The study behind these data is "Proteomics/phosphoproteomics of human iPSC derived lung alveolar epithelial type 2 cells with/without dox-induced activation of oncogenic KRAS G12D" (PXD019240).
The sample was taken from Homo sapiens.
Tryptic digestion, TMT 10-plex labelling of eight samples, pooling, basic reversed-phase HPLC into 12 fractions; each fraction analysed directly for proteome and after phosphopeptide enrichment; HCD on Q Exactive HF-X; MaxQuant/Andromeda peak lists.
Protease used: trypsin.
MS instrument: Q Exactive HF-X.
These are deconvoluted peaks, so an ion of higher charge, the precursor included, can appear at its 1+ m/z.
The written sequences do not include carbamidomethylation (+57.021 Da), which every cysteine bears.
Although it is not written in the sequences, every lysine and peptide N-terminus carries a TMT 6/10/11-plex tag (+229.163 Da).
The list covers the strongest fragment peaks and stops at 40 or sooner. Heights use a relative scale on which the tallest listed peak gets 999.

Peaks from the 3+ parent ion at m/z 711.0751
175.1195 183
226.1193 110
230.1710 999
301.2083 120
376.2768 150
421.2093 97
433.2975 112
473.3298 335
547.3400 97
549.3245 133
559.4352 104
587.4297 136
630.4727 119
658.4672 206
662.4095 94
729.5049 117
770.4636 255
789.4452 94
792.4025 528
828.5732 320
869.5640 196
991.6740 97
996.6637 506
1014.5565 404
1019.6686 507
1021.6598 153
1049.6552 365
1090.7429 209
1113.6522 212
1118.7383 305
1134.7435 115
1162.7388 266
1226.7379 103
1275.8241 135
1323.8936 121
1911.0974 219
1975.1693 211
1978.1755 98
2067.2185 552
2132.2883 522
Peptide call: KAPGGPM[Oxidation]LLPQTYGAR
Est. probability: 90%
Modified residues: oxidation on M7
Chemical formula: C90[13C]8H161N23[15N]2O25S
Theoretical neutral mass: 2130.2025 Da
Intensity explained: 37%
Backbone bonds with an ion: 7 of 15
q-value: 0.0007
Protein match: Spliceosome associated factor 3, U4/U6 recycling protein (SART3, Q15020)
Residues the ladder does not order: P3-G5, P6-M7, P10-A15
Labelled peaks: intact tag (230.1710) | y7 (792.4025) | b7-CH4SO (1049.6552) | b8-CH4SO (1162.7388) | b7 (1113.6522) | b2 (658.4672) | b5 (869.5640) | y1 (175.1195) | b1 (587.4297) | b9-CH4SO (1275.8241) | a2 (630.4727) | a1 (559.4352) | b8 (1226.7379)